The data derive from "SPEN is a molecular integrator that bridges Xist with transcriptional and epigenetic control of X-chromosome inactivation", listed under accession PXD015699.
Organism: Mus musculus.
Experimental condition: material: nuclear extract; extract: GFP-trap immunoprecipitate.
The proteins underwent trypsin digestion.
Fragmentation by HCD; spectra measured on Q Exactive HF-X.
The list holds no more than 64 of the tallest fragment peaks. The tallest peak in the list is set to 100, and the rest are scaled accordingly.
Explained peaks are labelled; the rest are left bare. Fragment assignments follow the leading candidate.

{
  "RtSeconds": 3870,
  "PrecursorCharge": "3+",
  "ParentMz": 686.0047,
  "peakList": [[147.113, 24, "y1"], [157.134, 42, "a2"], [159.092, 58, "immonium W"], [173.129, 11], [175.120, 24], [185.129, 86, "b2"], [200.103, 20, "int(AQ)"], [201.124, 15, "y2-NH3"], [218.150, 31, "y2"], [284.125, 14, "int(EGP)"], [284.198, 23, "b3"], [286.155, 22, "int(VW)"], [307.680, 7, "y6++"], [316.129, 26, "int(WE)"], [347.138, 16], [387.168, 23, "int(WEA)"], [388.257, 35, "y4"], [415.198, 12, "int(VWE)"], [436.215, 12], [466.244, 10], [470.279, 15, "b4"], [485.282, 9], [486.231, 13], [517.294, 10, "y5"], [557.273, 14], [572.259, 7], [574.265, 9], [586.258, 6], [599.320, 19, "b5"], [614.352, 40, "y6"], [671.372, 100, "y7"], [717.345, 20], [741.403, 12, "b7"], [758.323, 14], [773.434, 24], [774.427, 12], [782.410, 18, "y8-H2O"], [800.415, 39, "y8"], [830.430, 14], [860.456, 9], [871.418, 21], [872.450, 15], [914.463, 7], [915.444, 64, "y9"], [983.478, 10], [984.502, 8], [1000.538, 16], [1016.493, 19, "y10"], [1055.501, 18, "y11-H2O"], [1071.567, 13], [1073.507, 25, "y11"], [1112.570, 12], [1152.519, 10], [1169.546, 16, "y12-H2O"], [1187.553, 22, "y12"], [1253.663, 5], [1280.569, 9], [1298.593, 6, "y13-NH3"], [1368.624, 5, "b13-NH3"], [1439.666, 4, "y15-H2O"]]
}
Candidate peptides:
1) LAVWEAAQNGTDEGPEGLAK (firm, 99%)
Molecular formula: C89H138N24O32 | Error: +0.7 ppm | Bond coverage: 16 of 19 | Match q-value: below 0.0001 | Source protein: Ubiquitin-associated protein 2 (Ubap2, Q91VX2) | Location: 212-231 | Residues whose order the peaks leave open: L1-A2, G17-L18